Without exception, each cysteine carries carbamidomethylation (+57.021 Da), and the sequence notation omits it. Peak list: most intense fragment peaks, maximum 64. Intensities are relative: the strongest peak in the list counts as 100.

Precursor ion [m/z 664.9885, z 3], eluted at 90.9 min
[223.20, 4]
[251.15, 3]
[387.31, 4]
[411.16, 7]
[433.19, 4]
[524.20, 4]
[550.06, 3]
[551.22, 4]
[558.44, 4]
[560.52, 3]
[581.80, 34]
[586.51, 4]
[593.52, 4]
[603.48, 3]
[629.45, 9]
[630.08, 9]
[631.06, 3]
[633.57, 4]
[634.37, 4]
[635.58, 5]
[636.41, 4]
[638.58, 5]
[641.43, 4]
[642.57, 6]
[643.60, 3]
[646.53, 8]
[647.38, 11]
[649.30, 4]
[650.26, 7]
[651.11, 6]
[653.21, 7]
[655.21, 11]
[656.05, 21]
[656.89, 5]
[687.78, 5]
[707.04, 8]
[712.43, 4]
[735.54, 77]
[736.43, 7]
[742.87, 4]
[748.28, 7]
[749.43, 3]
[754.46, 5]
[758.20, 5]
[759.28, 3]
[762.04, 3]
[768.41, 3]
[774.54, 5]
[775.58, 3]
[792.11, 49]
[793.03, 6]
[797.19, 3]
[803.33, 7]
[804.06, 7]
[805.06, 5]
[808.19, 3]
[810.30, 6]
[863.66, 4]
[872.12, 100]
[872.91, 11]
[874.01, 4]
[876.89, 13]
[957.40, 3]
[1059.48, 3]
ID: SYCLGLQNADHEIMLTK
Estimated probability: 99%
Competing matches: none in contention
Modified residues: only the fixed ones
Chemical formula: C85H137N23O28S2
Calculated mass: 1991.9445 Da
Explained intensity: 51%
Bond coverage: 5 of 16
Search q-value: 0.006
Neutral mass: 1991.944 Da
Peak assignments:
- 223.20: a2
- 251.15: b2
- 411.16: b3
- 524.20: b4
- 581.80: y15³⁺
- 586.51: y10²⁺
- 630.08: b11²⁺ or y16-H2O³⁺
- 707.04: y12²⁺
- 735.54: y13²⁺
- 792.11: y14²⁺
- 872.12: y15²⁺

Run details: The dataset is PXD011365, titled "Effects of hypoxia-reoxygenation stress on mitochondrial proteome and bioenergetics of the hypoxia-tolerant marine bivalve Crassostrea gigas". Species: Magallana gigas. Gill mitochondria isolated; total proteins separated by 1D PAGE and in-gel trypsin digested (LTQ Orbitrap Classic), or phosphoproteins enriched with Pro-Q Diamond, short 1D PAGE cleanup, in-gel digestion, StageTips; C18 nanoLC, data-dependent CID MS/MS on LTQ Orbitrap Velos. The sample: material: gill mitochondria; extract: phosphoprotein-enriched mitochondrial proteins. Protease: trypsin. Fragmentation: CID. Fragment m/z values are accurate only to about 0.5.